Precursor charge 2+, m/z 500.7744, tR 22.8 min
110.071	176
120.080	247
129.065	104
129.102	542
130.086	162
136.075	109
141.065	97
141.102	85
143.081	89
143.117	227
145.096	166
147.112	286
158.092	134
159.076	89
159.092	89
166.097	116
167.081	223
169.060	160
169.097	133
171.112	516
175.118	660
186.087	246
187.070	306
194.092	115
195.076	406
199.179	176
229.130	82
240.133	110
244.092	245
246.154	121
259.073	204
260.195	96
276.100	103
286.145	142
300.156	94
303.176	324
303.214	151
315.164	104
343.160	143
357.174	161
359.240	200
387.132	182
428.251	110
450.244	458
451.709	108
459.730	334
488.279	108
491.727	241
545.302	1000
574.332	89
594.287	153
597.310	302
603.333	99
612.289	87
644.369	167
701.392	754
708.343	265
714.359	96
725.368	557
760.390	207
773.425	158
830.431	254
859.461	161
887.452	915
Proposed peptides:
  LGEGVGELAR [confident]
Modifications: none
Monoisotopic mass: 999.5349 Da
Mass error: -0.7 ppm
Residues whose order the peaks leave open: none
Fragment assignments: 175.12 y1, 246.15 y2, 359.24 y3, 488.28 y4, 545.30 y5, 644.37 y6, 701.39 y7, 830.43 y8, 887.45 y9, 171.11 b2, 300.16 b3, 357.17 b4, 158.09 y1-NH3, 229.13 y2-NH3, 143.12 a2, 244.09 internal-GEG, 343.16 internal-GEGV
Probable co-eluting peptide: QM(+15.99)QFFGAR, 2+, precursor 500.74. Ions: 276.10 b2, 303.18 y3, 450.24 y4, 597.31 y5, 725.37 y6

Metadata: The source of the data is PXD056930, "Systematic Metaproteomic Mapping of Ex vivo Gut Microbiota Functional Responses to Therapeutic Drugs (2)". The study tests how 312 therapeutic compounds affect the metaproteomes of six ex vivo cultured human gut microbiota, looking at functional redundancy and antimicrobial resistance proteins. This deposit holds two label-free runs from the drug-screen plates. Experimental condition: organism: human gut metagenome; material: feces (ex vivo cultured gut microbiota). The protease here was trypsin. Fragmentation was carried out by HCD, with Orbitrap Exploris 480 as the instrument.